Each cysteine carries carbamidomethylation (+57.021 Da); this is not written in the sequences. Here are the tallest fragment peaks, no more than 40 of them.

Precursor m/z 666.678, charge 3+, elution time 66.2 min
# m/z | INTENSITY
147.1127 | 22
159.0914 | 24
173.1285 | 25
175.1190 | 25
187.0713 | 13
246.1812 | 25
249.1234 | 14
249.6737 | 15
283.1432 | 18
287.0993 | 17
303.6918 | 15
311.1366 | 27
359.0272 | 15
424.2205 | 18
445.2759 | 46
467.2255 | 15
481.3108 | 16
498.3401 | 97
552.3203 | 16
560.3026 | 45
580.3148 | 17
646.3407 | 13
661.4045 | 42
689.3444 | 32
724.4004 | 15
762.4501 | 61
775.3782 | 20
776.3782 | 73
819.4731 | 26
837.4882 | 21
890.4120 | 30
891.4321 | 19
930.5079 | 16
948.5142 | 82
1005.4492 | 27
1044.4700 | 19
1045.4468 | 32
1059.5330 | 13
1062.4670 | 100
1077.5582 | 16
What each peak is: 147.1127 is y1+ | 187.0713 is DA internal | 246.1812 is y2+ | 283.1432 is FY-CO internal | 287.0993 is GN(+0.98)N internal | 311.1366 is FY internal | 424.2205 is FYI internal | 445.2759 is y4+ | 552.3203 is b4+ | 560.3026 is y5+ | 646.3407 is b12-H2O++ | 689.3444 is y6+ | 776.3782 is y7+ | 819.4731 is b7-H2O+ | 837.4882 is b7+ | 890.4120 is y8+ | 1005.4492 is y9+ | 1045.4468 is y10-NH3+ | 1062.4670 is y10+
Sequence: IKFYIATVGN(+0.98)NSEDAQVK - likely; IKFYIATVGNN(+0.98)SEDAQVK - unlikely
The site of the modification is ambiguous.
Observed mass: 1997.012 Da

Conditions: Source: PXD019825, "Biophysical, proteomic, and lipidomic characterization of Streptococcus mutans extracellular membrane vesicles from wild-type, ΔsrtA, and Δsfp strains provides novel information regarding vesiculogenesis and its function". The biological material was derived from Streptococcus mutans serotype C. Protease for the digest: trypsin. Source instrument: Q Exactive HF.